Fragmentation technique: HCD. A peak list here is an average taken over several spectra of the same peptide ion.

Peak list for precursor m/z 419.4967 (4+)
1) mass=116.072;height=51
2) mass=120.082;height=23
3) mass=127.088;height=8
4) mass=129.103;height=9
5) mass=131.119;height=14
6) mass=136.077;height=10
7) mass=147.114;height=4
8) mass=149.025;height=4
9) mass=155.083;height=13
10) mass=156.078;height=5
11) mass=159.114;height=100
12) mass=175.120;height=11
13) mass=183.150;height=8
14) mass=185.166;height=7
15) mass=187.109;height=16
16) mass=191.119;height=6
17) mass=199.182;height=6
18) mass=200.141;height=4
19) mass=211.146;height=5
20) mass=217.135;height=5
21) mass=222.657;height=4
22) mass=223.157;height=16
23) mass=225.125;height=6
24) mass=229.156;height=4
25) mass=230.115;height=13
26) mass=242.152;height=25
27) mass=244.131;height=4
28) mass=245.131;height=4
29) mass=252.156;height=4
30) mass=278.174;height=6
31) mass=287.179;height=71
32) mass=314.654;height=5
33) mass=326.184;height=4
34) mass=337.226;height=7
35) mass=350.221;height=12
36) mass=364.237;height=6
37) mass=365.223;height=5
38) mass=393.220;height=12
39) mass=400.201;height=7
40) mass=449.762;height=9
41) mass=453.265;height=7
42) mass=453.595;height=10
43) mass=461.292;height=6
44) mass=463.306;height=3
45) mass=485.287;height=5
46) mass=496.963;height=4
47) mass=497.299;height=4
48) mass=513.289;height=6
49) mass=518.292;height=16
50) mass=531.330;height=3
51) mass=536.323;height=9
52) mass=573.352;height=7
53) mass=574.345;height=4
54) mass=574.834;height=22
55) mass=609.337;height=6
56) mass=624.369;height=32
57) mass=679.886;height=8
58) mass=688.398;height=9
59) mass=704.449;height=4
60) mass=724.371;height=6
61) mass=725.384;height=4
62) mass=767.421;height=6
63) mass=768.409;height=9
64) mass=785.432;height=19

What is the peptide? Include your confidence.
SVLQVLHIPDERLR (very high, 99%)

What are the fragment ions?
159.11 -> a2; 175.12 -> y1; 183.15 -> IP-28 internal; 187.11 -> b2; 211.15 -> IP internal; 222.66 -> y3^2; 242.15 -> LQ internal; 278.17 -> y4-18^2; 287.18 -> y4^2; 350.22 -> VLH internal; 364.24 -> LHI internal; 393.22 -> y6^2; 449.76 -> y7^2; 461.29 -> LHIP internal; 463.31 -> VLHI internal; 496.96 -> y12^3; 497.30 -> y12^3 M+1; 518.29 -> y8^2; 573.35 -> y4; 574.35 -> y4 M+1; 574.83 -> y9^2; 624.37 -> y10^2; 679.89 -> y11-17^2; 767.42 -> y6-18; 768.41 -> y6-17; 785.43 -> y6

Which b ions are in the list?
b2.